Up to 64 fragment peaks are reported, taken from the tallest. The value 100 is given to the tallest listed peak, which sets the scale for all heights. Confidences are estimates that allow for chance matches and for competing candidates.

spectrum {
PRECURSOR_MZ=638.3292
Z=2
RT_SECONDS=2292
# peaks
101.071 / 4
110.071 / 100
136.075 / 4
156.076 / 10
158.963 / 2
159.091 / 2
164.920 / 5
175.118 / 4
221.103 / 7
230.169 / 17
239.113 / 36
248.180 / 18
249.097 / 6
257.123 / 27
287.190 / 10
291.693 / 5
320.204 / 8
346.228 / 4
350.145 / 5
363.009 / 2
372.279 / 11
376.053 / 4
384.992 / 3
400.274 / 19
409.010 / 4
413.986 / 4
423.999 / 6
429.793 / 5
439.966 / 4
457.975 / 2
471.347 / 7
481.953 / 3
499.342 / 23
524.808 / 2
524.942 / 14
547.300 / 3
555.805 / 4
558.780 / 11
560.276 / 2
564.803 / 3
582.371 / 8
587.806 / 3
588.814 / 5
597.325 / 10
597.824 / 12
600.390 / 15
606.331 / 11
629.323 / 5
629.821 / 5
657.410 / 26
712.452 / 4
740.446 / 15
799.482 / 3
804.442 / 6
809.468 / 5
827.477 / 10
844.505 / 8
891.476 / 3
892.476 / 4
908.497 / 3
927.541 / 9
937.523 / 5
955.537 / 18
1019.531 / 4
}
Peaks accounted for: Q immonium = 101.071; H immonium = 110.071; tag ion = 230.169; y2-H2O+ = 239.113; y2+ = 257.123; b1+ = 287.190; a2+ = 372.279; b2+ = 400.274; a3+ = 471.347; b3+ = 499.342; b4+ = 600.390; prec-CH4SO++ = 606.331; prec-H2O++ = 629.323; prec-NH3++ = 629.821; b5+ = 657.410; b6-CH4SO+ = 740.446; b6+ = 804.442; b7-CH4SO+ = 827.477; b7+ = 891.476; b8-CH4SO+ = 955.537; b8+ = 1019.531
Possible sequences: {"(tmt)-GLVTGM(ox)SQHT": 0.99}
Modifications: a TMT 6/10/11-plex tag on the N-terminus and oxidation on M6 | Chemical formula: C50[13C]4H91N14[15N]O18S | Precursor mass error: -4.2 ppm | Matched intensity: 61% | Backbone bonds with an ion: 8 of 9 | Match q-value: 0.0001 | Taxon: Mus musculus | Order not shown by the fragments: H9-T10

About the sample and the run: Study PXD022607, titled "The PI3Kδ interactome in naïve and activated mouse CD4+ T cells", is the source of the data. The specimen is from Mus musculus. Experimental condition: material: CD4+ T cell blasts; extract: streptavidin affinity purification; mixed: p110δ-AviTag vs control pull-down, unstimulated vs TCR-stimulated. Protease for the digest: trypsin. Fragmentation: HCD; instrument: Q Exactive Plus.